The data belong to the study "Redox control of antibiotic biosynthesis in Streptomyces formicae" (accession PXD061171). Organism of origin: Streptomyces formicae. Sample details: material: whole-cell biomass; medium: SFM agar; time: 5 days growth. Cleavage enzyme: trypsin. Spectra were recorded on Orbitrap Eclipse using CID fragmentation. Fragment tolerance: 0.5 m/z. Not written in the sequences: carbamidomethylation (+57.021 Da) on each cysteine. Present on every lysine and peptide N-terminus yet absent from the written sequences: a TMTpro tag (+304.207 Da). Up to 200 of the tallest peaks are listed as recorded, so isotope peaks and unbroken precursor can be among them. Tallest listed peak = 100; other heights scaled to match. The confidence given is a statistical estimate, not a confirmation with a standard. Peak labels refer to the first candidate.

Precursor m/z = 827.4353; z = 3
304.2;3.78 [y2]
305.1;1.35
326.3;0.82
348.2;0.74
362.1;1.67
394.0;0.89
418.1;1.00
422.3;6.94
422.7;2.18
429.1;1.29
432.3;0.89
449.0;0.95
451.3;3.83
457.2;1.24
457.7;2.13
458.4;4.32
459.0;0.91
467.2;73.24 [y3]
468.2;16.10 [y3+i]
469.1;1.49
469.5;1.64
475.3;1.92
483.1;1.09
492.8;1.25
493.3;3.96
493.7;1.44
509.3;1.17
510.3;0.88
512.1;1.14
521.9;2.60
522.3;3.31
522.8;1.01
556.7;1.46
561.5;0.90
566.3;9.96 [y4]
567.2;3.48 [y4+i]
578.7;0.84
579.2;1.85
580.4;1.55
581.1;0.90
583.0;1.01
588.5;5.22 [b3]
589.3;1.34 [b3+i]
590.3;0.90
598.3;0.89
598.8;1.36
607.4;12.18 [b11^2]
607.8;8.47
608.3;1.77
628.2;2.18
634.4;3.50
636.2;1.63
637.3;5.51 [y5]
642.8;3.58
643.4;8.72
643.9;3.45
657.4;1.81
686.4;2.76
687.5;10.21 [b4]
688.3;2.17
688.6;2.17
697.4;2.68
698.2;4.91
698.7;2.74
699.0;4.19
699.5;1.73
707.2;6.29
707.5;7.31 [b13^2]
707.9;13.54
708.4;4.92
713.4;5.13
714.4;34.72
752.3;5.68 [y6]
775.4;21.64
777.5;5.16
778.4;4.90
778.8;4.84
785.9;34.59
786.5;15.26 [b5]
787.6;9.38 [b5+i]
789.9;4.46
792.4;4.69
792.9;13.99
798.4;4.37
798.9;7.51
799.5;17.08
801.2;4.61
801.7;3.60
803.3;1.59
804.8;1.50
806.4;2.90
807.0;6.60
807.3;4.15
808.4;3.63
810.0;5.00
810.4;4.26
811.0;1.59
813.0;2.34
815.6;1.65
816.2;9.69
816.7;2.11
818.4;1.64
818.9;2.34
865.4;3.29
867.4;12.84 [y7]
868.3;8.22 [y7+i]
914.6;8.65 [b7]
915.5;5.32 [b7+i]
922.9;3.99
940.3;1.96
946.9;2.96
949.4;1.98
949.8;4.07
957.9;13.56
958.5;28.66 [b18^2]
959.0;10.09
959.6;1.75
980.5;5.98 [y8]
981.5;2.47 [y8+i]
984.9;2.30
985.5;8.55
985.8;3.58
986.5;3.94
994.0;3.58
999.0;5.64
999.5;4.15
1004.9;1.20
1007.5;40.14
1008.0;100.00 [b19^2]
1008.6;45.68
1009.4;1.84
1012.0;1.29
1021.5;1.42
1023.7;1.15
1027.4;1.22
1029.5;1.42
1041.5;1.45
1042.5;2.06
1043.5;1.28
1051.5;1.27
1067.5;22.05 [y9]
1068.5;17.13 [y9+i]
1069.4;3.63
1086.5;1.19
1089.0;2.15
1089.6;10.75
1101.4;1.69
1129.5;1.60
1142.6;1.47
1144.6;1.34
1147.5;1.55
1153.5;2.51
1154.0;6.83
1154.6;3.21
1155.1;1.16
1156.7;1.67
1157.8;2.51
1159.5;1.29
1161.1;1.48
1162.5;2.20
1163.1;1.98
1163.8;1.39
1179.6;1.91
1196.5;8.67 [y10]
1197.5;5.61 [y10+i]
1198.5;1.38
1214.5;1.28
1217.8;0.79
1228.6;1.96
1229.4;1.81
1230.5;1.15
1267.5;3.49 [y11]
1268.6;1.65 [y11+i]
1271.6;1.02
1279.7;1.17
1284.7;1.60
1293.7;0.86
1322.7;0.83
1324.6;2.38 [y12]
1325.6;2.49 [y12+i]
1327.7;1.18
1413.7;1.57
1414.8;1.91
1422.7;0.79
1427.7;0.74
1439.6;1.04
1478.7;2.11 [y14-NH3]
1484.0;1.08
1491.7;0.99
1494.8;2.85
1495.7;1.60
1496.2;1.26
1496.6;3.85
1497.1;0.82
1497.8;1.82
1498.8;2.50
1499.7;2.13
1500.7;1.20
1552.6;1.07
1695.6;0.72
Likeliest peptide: GILVVGAAGNGAESLDDAVYER (prob. 99%)
Mods: only the fixed ones | Chemical formula: C101[13C]7H175N27[15N]2O37 | Backbone bonds with an ion: 15 of 21 | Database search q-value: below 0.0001 | Residues whose order the peaks leave open: G1-L3, G6-A7, A8-N10, E21-R22